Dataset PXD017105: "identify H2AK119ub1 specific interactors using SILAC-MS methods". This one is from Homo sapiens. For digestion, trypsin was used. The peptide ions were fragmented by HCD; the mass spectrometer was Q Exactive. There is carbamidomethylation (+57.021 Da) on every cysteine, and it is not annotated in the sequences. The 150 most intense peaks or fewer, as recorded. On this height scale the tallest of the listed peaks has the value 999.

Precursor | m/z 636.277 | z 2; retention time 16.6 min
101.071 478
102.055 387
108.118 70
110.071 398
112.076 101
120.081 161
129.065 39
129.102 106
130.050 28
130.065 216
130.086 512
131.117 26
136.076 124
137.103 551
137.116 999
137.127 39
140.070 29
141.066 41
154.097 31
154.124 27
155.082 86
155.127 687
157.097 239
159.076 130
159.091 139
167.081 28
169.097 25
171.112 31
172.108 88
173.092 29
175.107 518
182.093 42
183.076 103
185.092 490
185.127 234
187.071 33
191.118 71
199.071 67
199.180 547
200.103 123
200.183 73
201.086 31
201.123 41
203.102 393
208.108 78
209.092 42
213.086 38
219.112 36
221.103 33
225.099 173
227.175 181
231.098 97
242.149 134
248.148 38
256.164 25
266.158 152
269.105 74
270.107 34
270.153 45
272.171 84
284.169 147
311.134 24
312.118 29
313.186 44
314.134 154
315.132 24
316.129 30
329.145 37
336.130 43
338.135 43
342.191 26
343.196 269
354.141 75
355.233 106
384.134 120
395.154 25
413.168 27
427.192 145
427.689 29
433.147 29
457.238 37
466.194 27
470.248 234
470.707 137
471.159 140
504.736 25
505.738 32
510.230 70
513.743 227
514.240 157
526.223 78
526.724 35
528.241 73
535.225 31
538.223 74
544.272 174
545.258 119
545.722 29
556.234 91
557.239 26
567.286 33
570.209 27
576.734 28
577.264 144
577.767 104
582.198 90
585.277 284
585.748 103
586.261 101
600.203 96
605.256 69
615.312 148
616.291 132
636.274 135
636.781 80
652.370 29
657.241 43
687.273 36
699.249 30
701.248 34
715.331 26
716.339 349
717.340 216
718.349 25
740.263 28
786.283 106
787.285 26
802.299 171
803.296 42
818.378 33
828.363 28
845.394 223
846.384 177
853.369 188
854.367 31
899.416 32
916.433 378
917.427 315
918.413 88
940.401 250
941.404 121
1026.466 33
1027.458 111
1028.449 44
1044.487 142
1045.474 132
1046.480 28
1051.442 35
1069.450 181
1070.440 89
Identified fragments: 155.127 (y1), 284.169 (y2), 470.248 (y3), 585.277 (y4), 853.369 (y6), 427.192 (y6^2), 940.401 (y7), 470.707 (y7^2), 1069.450 (y8), 535.225 (y8^2), 585.748 (y9^2), 203.102 (b2), 556.234 (b5), 687.273 (b6), 802.299 (b7), 137.116 (y1-H2O), 266.158 (y2-H2O), 1051.442 (y8-H2O), 526.223 (y8-H2O^2), 576.734 (y9-H2O^2), 185.092 (b2-H2O), 314.134 (b3-H2O), 538.223 (b5-H2O), 175.107 (a2), 528.241 (a5), 636.274 (parent^2), 336.130 (internal-ESH-H2O), 354.141 (internal-ESH), 384.134 (internal-HMD), 570.209 (internal-HMDW), 102.055 (imm. E), 110.071 (imm. H), 159.091 (imm. W), 526.724 (y8-H2O^2+i), 557.239 (b5+i), 636.781 (parent^2+i), 803.296 (b7+i), 854.367 (y6+i), 941.404 (y7+i)
Putative peptide: TTESHMDWEK[Label:13C(6)15N(2)]
How sure: 0.99
Lower-ranked matches: none
Theoretical neutral mass: 1270.5380 Da
Share of listed intensity explained: 40%
Bonds covered: 9 of 9
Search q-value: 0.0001
Source protein: Nucleolar transcription factor 1 (UBTF, P17480)
Organism: Homo sapiens
Measured neutral mass: 1270.539 Da